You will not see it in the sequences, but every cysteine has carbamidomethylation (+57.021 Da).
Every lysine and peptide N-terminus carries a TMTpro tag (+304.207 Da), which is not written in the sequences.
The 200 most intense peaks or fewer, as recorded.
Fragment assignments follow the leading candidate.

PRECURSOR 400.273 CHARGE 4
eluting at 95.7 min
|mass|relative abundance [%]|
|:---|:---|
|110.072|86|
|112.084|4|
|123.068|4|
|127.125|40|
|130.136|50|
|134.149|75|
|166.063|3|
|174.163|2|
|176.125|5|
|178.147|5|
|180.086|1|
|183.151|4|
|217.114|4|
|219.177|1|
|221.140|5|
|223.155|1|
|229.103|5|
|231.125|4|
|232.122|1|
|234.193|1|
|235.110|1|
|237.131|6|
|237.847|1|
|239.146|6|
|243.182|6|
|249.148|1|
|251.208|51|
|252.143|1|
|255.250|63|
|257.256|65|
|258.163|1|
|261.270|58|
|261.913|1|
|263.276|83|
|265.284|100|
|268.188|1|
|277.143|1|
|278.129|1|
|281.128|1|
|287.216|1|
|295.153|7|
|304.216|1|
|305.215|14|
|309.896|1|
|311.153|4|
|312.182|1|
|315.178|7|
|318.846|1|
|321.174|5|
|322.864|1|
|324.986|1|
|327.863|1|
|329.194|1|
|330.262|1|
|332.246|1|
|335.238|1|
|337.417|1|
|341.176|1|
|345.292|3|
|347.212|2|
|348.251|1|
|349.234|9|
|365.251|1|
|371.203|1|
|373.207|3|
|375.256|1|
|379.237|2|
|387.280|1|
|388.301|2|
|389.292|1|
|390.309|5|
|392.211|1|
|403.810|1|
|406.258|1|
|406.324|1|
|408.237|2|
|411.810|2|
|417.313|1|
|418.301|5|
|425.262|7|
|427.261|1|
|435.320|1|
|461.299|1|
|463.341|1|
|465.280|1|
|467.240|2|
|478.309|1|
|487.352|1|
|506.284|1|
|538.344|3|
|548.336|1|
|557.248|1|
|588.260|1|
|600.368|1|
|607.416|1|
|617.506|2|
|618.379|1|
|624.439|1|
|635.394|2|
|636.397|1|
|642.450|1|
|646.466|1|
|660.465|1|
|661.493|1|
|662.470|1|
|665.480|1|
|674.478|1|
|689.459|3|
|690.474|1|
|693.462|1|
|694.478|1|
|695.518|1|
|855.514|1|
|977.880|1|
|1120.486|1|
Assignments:
312.182 → y2 +HR
425.262 → y3 +I
538.344 → y4 +L
635.394 → y5 +P
418.301 → b1 +L
295.153 → y2-NH3
408.237 → y3-NH3
618.379 → y5-NH3
390.309 → a1
110.072 → Imm-H
305.215 → whole tag
127.125 → reporter ion
130.136 → reporter ion
134.149 → reporter ion
636.397 → y5 iso1
Proposed peptides:
1. LKIPLIHR	confident
Modifications: only the fixed ones
Chemical formula: C63[13C]14H134N16[15N]4O15
Monoisotopic mass: 1597.0689 Da
Backbone bonds with an ion: 5 of 7
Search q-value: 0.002
Measured neutral mass: 1597.063 Da

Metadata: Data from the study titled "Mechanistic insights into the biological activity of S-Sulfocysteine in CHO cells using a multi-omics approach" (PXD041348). Material from Cricetulus griseus was analysed. Sample conditions: run type: fraction series; strain: CHO-K1 GS; material: cells; extract: tryptic peptides, high pH reversed-phase fraction; fraction: fraction 4. The digesting enzyme was trypsin. Measurements were performed with timsTOF Pro as the instrument.